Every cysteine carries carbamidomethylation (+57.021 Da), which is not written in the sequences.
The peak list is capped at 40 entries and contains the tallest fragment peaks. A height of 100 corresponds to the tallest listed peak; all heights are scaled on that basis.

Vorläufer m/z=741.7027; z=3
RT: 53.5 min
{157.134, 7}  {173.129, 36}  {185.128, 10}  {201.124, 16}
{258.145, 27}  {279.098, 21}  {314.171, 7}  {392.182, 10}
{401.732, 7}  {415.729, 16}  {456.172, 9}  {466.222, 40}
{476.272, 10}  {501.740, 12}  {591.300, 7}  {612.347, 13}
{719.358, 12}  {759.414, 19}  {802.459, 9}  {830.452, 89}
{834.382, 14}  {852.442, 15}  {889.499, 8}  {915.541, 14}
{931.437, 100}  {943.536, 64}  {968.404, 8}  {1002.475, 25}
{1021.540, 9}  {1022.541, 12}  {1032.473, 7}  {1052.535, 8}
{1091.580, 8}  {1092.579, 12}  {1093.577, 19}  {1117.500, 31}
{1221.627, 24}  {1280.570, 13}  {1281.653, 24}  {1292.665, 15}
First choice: DLRQVFAIYDAPDQDTVEK (confidence 99%)
Modified residues: none
Chemical formula: C98H151N25O34
Matched intensity: 77%
Taxon: Synechocystis sp.
Precursor neutral mass: 2222.086 Da
Order not fixed by the main ion series: D1-V5, T16-K19
Marked peaks:
{157.134, 7} [internal-AI-CO]  {173.129, 36} [?]  {185.128, 10} [internal-AI]  {201.124, 16} [a_2]
{258.145, 27} [y_2-H2O]  {279.098, 21} [internal-YD]  {314.171, 7} [?]  {392.182, 10} [internal-IYD]
{401.732, 7} [?]  {415.729, 16} [b_7^2+]  {456.172, 9} [internal-PDQD]  {466.222, 40} [y_8^2+]
{476.272, 10} [y_4]  {501.740, 12} [y_9^2+]  {591.300, 7} [y_5]  {612.347, 13} [b_5]
{719.358, 12} [y_6]  {759.414, 19} [b_6]  {802.459, 9} [a_7]  {830.452, 89} [b_7]
{834.382, 14} [y_7]  {852.442, 15} [?]  {889.499, 8} [?]  {915.541, 14} [a_8]
{931.437, 100} [y_8]  {943.536, 64} [b_8]  {968.404, 8} [?]  {1002.475, 25} [y_9]
{1021.540, 9} [?]  {1022.541, 12} [?]  {1032.473, 7} [?]  {1052.535, 8} [?]
{1091.580, 8} [?]  {1092.579, 12} [?]  {1093.577, 19} [?]  {1117.500, 31} [y_10]
{1221.627, 24} [b_10]  {1280.570, 13} [y_11]  {1281.653, 24} [?]  {1292.665, 15} [b_11]

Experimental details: Sample: Synechocystis sp. PCC 6803 substr. GT-I. Recorded for this sample: strain: PCC 6803 substrain GT-I; material: cells; medium: BG-11; setting: turbidostat photobioreactor, artificial day-night light regime, 7% CO2. Cleaved with trypsin. MS/MS on Q Exactive HF, fragmentation by HCD.